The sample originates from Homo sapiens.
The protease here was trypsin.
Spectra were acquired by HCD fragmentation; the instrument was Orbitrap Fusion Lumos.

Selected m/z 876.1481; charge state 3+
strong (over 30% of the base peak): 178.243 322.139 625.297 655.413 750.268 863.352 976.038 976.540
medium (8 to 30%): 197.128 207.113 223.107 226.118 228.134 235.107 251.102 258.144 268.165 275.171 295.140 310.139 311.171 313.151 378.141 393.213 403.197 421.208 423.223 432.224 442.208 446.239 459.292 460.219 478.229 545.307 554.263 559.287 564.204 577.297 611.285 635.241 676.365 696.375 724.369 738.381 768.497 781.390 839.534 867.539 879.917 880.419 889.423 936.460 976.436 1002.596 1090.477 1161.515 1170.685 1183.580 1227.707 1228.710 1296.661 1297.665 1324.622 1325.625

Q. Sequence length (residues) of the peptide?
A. 26 residues.

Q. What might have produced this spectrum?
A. SYAVVGVPPDIMGIGPAYAIPVALQK (prob. 95%)

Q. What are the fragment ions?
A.
m/z 275.171: y2
m/z 459.292: y4
m/z 655.413: y6
m/z 768.497: y7
m/z 839.534: y8
m/z 1002.596: y9
m/z 1170.685: y11
m/z 1227.707: y12
m/z 976.038: y19++
m/z 251.102: b2
m/z 322.139: b3
m/z 421.208: b4
m/z 577.297: b6
m/z 676.365: b7
m/z 258.144: y2-NH3
m/z 403.197: b4-H2O
m/z 559.287: b6-H2O
m/z 223.107: a2
m/z 393.213: a4
m/z 226.118: GPA internal
m/z 228.134: GIG internal
m/z 268.165: IGP internal
m/z 310.139: PPD internal
m/z 423.223: PPDI internal
m/z 554.263: PPDIM internal
m/z 611.285: PPDIMG internal
m/z 1228.710: y12 isotope